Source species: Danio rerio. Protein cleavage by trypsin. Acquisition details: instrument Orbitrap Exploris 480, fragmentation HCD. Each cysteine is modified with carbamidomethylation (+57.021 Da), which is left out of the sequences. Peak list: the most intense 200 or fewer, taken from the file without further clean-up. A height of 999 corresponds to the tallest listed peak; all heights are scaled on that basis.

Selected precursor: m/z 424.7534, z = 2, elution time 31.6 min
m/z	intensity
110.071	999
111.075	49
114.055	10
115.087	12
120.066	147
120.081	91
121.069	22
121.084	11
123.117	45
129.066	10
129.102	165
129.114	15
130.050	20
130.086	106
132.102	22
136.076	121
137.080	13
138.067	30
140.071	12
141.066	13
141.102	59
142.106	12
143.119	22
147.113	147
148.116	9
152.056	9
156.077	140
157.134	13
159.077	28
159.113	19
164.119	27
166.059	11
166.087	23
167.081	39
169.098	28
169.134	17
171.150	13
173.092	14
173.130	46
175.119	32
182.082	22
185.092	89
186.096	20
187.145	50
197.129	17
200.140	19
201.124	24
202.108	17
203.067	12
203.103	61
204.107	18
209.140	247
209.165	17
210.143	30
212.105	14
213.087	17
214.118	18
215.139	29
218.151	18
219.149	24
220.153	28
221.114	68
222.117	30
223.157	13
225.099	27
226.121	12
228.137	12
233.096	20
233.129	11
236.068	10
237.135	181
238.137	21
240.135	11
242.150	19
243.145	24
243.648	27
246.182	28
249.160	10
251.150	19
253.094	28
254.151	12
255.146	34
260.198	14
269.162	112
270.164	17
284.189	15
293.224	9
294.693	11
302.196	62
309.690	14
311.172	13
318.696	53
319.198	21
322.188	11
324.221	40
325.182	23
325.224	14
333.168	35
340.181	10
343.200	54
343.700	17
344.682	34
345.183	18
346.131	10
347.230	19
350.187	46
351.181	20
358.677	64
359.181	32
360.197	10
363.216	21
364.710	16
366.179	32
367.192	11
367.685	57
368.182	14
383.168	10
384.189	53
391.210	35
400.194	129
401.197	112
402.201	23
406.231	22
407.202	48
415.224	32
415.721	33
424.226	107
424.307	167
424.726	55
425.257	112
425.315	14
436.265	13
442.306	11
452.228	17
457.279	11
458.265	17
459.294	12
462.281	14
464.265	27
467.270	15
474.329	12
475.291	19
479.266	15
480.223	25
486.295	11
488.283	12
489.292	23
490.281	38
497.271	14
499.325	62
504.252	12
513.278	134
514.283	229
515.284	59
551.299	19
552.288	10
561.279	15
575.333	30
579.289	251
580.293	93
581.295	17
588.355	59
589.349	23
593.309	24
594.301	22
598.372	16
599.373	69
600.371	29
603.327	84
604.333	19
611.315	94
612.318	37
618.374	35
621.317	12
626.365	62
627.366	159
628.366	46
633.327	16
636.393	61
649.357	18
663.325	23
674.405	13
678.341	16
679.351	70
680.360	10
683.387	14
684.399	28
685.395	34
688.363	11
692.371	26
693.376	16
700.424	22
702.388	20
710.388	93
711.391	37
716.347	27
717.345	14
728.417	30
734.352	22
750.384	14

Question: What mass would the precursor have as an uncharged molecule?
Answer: 847.492 Da, obtained as 2 × (m/z − 1.00728).

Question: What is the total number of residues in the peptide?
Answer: 8 residues.

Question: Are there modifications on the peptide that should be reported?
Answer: Yes, as follows: acetylation on the N-terminus.

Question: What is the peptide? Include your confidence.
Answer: (+42.01)-AVHGPVVK (confident)

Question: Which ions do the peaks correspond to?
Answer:
110.071  H immonium
111.075  H immonium isotope
114.055  b(1)
129.102  y(1)-H2O
130.086  y(1)-NH3
147.113  y(1)
148.116  y(1) isotope
246.182  y(2)
254.151  int. GPV
318.696  y(6)++
319.198  y(6)++ isotope
322.188  a(3)
350.187  b(3)
391.210  int. VHGP
407.202  b(4)
442.306  y(4)
499.325  y(5)
504.252  b(5)
575.333  a(6)
603.327  b(6)
604.333  b(6) isotope
702.388  b(7)

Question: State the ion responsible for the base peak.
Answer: m/z 110.071: H immonium, the immonium ion of histidine.